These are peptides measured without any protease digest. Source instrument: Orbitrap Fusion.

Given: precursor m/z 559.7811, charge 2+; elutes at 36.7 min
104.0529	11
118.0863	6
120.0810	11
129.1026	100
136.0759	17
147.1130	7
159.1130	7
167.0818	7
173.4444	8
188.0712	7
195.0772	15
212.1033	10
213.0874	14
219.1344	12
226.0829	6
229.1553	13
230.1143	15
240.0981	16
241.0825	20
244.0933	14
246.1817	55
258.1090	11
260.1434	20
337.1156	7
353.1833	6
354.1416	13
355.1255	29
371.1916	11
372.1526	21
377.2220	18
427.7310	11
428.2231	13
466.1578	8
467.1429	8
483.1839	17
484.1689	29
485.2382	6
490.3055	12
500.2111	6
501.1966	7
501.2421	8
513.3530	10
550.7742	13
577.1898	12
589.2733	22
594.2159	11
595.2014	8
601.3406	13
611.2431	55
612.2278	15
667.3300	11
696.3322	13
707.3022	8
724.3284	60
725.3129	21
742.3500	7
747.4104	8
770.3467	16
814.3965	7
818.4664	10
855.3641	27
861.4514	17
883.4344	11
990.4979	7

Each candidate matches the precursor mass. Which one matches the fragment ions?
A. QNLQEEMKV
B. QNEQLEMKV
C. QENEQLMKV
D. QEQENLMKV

Candidate C: QENEQLMKV.

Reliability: confident, 99%
Peak labels:
* 104.0529 = imm M
* 118.0863 = y1
* 226.0829 = internal EN-H2O
* 229.1553 = y2-NH3
* 230.1143 = a2
* 240.0981 = b2-H2O
* 241.0825 = b2-NH3
* 244.0933 = internal EN
* 246.1817 = y2
* 258.1090 = b2
* 260.1434 = internal MK
* 353.1833 = internal EQL-H2O
* 354.1416 = b3-H2O
* 355.1255 = b3-NH3
* 371.1916 = internal EQL
* 372.1526 = b3
* 377.2220 = y3
* 483.1839 = b4-H2O
* 484.1689 = b4-NH3
* 485.2382 = internal NEQL
* 490.3055 = y4
* 501.1966 = b4
* 501.2421 = b8++
* 550.7742 = precursor-H2O++
* 601.3406 = y5-NH3
* 611.2431 = b5-H2O
* 612.2278 = b5-NH3
* 724.3284 = b6-H2O
* 725.3129 = b6-NH3
* 747.4104 = y6
* 855.3641 = b7-H2O
* 861.4514 = y7
* 990.4979 = y8